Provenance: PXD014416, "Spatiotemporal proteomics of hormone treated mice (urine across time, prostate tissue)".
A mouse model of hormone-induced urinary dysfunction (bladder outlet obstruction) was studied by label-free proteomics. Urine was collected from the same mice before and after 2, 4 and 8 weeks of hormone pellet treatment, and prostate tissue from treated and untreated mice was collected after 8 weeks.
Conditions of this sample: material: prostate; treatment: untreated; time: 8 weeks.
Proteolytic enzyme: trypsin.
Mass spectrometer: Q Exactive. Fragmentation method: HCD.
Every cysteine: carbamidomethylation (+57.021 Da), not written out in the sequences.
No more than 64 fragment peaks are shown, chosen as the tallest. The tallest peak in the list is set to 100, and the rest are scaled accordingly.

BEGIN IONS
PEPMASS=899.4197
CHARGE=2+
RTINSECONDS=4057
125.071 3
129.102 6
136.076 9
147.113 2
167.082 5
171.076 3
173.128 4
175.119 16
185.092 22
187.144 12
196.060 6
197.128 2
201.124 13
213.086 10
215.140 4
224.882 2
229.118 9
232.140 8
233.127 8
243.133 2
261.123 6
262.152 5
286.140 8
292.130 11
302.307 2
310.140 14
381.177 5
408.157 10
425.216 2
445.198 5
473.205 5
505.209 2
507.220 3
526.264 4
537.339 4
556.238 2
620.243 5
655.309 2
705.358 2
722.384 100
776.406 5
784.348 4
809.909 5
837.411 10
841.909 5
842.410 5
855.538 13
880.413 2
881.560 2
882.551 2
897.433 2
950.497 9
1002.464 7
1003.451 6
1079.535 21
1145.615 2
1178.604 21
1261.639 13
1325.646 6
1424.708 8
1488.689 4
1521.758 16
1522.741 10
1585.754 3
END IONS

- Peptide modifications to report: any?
  Yes, it carries oxidation on M5.

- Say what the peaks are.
  175.119 -> y1 +R, 425.216 -> y3 +SY, 526.264 -> y4 +T, 722.384 -> y6 +PV, 837.411 -> y7 +D, 950.497 -> y8 +L, 1079.535 -> y9 +E, 1178.604 -> y10 +V, 1325.646 -> y11 +M(+15.99), 1488.689 -> y12 +Y, 1585.754 -> y13 +P, 841.909 -> y14(2+) +P, 213.086 -> b2 +DP, 310.140 -> b3 +P, 473.205 -> b4 +Y, 620.243 -> b5 +M(+15.99), 705.358 -> y6-NH3, 1261.639 -> y11-CH4SO, 1424.708 -> y12-CH4SO, 1521.758 -> y13-CH4SO, 809.909 -> y14-CH4SO(2+), 292.130 -> b3-H2O, 556.238 -> b5-CH4SO, 655.309 -> b6-CH4SO, 784.348 -> b7-CH4SO, 897.433 -> b8-CH4SO, 185.092 -> a2, 173.128 -> int. VT-CO, 197.128 -> int. PV, 201.124 -> int. VT, 215.140 -> int. EL-CO, 229.118 -> int. VE, 233.127 -> int. PY-CO, 243.133 -> int. EL, 261.123 -> int. PY, 408.157 -> int. PYM(+15.99), 505.209 -> int. PPYM(+15.99), 136.076 -> imm Y, 842.410 -> y14(2+) 13C

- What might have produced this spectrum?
  DPPYM(+15.99)VELDPVTSYR
Estimated confidence: 99%
Runners-up: n/a